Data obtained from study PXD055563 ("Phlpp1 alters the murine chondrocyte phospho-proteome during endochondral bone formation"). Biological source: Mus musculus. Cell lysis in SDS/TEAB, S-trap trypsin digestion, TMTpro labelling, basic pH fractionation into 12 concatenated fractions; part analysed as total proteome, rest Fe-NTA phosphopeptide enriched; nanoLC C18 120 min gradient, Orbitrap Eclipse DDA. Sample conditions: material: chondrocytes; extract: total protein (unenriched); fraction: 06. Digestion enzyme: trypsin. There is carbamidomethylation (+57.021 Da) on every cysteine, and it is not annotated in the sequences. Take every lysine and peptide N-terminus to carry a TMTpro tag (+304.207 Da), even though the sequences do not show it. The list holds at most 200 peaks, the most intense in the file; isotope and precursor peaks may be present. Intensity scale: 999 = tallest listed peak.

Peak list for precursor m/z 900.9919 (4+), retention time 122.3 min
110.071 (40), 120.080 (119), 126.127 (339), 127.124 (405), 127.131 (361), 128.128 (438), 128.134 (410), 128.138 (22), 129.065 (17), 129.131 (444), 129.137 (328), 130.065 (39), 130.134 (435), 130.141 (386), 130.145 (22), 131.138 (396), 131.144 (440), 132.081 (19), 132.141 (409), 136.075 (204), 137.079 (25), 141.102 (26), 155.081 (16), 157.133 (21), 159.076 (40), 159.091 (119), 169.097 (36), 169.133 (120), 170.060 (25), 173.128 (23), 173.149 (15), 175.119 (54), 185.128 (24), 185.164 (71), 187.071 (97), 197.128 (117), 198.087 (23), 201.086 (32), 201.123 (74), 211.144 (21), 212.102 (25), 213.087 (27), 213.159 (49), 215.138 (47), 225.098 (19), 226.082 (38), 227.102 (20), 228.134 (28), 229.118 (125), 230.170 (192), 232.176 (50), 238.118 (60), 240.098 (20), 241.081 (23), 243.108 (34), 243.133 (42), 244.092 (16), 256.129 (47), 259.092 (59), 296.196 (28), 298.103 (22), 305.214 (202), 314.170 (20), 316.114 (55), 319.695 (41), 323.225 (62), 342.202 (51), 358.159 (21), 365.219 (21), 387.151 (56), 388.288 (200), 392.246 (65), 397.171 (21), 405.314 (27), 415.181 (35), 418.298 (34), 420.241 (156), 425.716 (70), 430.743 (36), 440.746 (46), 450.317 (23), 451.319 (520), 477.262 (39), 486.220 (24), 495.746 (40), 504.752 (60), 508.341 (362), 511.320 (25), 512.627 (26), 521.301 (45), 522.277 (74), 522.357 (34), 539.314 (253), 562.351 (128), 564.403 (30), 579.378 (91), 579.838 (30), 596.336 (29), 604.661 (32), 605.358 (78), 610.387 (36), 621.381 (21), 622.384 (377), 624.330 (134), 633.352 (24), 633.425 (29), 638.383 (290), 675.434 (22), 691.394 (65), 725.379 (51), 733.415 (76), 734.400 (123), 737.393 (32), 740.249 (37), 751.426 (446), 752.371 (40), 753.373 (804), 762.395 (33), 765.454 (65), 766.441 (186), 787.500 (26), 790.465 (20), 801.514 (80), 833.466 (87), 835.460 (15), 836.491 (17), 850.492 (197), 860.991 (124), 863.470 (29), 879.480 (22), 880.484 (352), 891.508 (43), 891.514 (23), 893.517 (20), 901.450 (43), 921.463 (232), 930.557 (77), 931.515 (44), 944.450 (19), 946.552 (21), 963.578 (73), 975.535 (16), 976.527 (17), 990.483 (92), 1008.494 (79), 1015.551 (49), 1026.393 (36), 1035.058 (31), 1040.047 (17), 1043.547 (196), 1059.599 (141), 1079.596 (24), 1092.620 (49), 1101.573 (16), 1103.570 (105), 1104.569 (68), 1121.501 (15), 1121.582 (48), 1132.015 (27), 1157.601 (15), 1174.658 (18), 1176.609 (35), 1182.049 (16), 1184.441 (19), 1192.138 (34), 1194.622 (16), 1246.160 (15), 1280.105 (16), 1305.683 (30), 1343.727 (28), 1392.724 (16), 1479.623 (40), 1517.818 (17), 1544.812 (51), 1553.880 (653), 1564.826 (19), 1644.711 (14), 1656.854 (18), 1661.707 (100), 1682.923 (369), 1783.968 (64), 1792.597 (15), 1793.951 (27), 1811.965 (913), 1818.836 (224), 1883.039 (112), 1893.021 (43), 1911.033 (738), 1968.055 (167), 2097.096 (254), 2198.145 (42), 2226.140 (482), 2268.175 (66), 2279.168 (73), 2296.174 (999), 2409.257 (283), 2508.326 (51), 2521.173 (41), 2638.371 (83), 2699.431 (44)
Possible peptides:
* N[Deamidated]GFEPASLKEEVGEEAIVELVENGK - 0.99
Mods: deamidation on N1; Calculated monoisotopic mass: 3599.9392 Da; Cleavages seen: 21 of 24; Species: Mus musculus; Stretches of unproven order: P5-A6, A16-V18
Explained peaks:
120.08  imm(F)
126.13  reporter
127.12  reporter
127.13  reporter
128.13  reporter
128.13  reporter
128.14  reporter
129.13  reporter
129.14  reporter
130.13  reporter
130.14  reporter
130.15  reporter
131.14  reporter
131.14  reporter
132.14  reporter
141.10  int PA-CO
157.13  int AI-CO
159.08  int AS
169.10  int PA
173.13  int SL-CO
185.13  int AI
185.16  int IV-CO
187.07  int GE
201.09  int EA
201.12  int SL
213.16  int IV
215.14  int EL-CO
226.08  int EN-H2O
227.10  int EP
229.12  int EV
238.12  int PAS-H2O
241.08  int EE-H2O
243.13  int EL
244.09  int EN
256.13  int PAS
259.09  int EE
298.10  int GEE-H2O
305.21  cleaved tag
314.17  int EAI
316.11  int GEE
342.20  int IVE
358.16  int EEV
387.15  int GEEA
392.25  a(1)
415.18  int EEVG
420.24  b(1)
451.32  y(1)
477.26  b(2)
508.34  y(2)
562.35  int KE
596.34  a(3)
605.36  y(3)-NH3
622.38  y(3)
624.33  b(3)
633.43  int SLK
675.43  int LKE
691.39  int KEE
725.38  a(4)
733.42  y(4)-H2O
734.40  y(4)-NH3
751.43  y(4)
753.37  b(4)
790.47  int KEEV
801.51  int PASLK
833.47  y(5)-NH3
850.49  y(5)
921.46  b(6)
930.56  int PASLKE
946.55  y(6)-NH3
963.58  y(6)
990.48  b(7)-H2O
1008.49  b(7)
1040.05  b(14)-H2O²⁺
1092.62  y(7)
1103.57  b(8)-H2O
1104.57  b(8)-H2O iso1
1121.58  b(8)
1174.66  y(8)-NH3
1246.16  b(18)-H2O²⁺
1553.88  b(9)
1682.92  b(10)
1783.97  a(11)
1793.95  b(11)-H2O
1811.97  b(11)
1883.04  a(12)
1893.02  b(12)-H2O
1911.03  b(12)
1968.06  b(13)
2097.10  b(14)
2198.15  a(15)
2226.14  b(15)
2279.17  b(16)-H2O
2638.37  b(19)